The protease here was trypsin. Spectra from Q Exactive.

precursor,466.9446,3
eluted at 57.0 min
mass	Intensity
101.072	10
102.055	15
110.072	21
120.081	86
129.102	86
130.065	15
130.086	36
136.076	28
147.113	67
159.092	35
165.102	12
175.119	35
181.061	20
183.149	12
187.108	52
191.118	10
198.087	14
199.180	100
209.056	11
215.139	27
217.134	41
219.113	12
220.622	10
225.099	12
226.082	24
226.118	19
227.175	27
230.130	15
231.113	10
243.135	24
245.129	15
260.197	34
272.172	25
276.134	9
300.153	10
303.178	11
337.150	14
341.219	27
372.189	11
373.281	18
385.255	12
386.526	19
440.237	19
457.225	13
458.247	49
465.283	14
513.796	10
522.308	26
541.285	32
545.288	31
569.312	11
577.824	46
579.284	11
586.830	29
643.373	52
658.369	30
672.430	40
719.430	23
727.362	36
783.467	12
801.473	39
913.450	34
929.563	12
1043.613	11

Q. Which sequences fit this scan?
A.
  ILENKEGLELLK, 99%

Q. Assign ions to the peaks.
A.
m/z 102.055: immonium E
m/z 129.102: y1-H2O
m/z 130.086: y1-NH3
m/z 147.113: y1
m/z 199.180: a2
m/z 227.175: b2
m/z 260.197: y2
m/z 300.153: internal-EGL
m/z 372.189: internal-ENK
m/z 373.281: y3
m/z 465.283: y8 2+
m/z 513.796: y9-NH3 2+
m/z 522.308: y9 2+
m/z 577.824: y10-H2O 2+
m/z 586.830: y10 2+
m/z 643.373: y11 2+
m/z 672.430: y6
m/z 783.467: y7-H2O
m/z 801.473: y7
m/z 929.563: y8
m/z 1043.613: y9

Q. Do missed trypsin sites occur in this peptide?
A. Cleavage did not occur after K5; the total is 1.